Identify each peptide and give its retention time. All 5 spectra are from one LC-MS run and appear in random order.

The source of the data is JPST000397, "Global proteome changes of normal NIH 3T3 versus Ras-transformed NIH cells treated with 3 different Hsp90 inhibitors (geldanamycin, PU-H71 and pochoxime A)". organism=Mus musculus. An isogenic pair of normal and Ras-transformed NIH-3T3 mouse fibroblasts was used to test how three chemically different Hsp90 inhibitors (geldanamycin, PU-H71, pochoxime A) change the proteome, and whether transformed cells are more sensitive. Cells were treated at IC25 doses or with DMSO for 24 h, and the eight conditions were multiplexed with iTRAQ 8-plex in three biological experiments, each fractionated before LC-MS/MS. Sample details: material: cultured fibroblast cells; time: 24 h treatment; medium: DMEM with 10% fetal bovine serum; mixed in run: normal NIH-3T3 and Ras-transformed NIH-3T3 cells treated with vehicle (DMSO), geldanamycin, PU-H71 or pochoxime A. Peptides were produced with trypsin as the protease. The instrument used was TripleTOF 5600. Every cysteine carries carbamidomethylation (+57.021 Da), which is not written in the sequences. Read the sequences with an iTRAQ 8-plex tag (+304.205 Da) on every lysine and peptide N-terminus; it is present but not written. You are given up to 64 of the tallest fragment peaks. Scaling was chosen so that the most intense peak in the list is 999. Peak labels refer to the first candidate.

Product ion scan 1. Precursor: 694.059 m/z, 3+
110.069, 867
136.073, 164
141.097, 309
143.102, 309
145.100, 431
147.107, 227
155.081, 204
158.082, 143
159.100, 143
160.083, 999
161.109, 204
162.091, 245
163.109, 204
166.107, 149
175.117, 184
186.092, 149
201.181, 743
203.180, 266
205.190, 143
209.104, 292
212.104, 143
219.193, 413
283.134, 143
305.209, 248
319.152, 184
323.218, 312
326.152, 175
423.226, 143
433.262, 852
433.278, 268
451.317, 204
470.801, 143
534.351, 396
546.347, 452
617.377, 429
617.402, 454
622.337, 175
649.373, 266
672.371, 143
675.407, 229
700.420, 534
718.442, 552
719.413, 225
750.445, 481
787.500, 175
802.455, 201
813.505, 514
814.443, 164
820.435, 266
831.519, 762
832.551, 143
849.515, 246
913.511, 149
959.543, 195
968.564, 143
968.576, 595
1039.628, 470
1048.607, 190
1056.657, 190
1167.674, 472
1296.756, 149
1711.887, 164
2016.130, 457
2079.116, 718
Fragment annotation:
451.317 y1
814.443 y4
913.511 y5
433.278 b1
546.347 b2
617.402 b3
718.442 b4
831.519 b5
968.576 b6
1039.628 b7
1167.674 b8
700.420 b4-H2O
813.505 b5-H2O
675.407 b10-H2O++
110.069 imm. H
Peptide candidates:
1. QIATLHAQVTDM[Oxidation]K - 99%
Elution time: 24.3 minutes

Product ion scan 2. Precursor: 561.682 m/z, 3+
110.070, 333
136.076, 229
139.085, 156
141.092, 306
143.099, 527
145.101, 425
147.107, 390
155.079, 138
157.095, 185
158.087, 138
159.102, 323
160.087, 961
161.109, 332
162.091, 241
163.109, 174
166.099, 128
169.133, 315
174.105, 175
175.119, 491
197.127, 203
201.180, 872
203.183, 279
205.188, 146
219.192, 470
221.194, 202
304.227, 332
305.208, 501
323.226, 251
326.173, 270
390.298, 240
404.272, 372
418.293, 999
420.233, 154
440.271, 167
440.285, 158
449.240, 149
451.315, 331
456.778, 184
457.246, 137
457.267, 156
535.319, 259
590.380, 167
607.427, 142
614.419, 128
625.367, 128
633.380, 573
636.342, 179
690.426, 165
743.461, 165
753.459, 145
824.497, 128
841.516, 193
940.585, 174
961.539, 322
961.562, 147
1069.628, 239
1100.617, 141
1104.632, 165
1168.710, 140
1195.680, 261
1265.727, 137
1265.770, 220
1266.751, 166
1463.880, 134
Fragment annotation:
175.119 y1
607.427 y2
841.516 y4
940.585 y5
1069.628 y6
535.319 y6++
1168.710 y7
1265.770 y8
633.380 y8++
418.293 b1
614.419 b3
743.461 b4
753.459 y3-NH3
824.497 y4-NH3
390.298 a1
326.173 internal PVE
136.076 imm. Y
Peptide candidates:
1. LPVEVAYKR - 99%
Elution time: 27.6 minutes

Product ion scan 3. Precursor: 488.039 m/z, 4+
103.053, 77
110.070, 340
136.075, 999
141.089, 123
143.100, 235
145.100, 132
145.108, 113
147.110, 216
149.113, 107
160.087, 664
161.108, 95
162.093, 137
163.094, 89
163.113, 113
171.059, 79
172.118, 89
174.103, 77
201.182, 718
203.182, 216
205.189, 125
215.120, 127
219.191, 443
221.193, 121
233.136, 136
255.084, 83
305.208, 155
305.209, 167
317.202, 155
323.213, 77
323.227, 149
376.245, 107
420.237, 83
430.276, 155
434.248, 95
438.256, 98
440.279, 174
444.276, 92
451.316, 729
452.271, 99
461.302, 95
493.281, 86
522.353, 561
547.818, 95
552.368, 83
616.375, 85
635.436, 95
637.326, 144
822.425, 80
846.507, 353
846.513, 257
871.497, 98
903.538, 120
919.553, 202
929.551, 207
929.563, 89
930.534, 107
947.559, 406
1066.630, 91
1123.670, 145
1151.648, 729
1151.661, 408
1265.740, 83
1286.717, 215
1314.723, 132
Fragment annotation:
451.316 y1
522.353 y2
635.436 y3
317.202 b3++
846.507 b5
947.559 b6
547.818 b7++
1151.648 b8
1314.723 b9
493.281 y6-NH3++
616.375 b3-NH3
929.551 b6-H2O
930.534 b6-NH3
1286.717 a9
136.075 imm. Y
305.209 cleaved tag
Peptide candidates:
1. RATVNTFGYIAK - 99%
Elution time: 27.7 minutes

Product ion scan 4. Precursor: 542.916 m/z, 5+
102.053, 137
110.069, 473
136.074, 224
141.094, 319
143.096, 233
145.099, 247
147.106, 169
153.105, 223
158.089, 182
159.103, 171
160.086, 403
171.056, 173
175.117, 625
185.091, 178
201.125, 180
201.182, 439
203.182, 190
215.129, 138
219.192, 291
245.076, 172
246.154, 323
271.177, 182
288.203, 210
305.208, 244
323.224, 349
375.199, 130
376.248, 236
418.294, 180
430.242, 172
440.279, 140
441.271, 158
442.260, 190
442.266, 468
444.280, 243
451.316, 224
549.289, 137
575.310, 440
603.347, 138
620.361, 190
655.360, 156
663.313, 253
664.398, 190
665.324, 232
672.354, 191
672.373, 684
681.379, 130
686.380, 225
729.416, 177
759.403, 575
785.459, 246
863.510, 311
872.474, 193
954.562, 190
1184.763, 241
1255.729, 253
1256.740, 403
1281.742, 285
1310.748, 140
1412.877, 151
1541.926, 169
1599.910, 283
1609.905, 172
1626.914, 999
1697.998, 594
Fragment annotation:
175.117 y1
246.154 y2
375.199 y3
575.310 y5
672.373 y6
759.403 y7
872.474 y8
1256.740 b8
664.398 b9++
785.459 b11++
1626.914 b12
863.510 b13++
620.361 b8-NH3++
1310.748 b9-NH3
1609.905 b12-NH3
Peptide candidates:
1. RLVSRPQDALEGVILSPSLEAR - 99%
Elution time: 38.9 minutes

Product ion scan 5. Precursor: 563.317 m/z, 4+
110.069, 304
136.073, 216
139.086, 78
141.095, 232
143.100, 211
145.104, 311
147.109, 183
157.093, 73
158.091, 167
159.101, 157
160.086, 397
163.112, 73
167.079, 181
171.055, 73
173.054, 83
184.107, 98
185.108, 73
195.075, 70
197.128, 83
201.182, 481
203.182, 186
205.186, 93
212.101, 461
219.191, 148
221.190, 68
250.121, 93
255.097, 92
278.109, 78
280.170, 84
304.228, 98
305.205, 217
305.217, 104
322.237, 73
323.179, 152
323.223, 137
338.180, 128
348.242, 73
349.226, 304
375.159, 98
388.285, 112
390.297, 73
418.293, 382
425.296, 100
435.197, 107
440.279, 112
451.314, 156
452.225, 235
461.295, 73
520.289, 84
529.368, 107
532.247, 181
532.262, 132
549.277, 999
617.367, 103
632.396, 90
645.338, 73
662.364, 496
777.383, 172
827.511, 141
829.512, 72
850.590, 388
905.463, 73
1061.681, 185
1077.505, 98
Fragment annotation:
338.180 y2
452.225 y3
549.277 y4
662.364 y5
777.383 y6
418.293 b1
850.590 b2
1061.681 b4
158.091 y1-NH3
435.197 y3-NH3
532.247 y4-NH3
645.338 y5-NH3
390.297 a1
136.073 imm. Y
Peptide candidates:
1. LKPNLGNGADLPNYR - 90%
Elution time: 30.6 minutes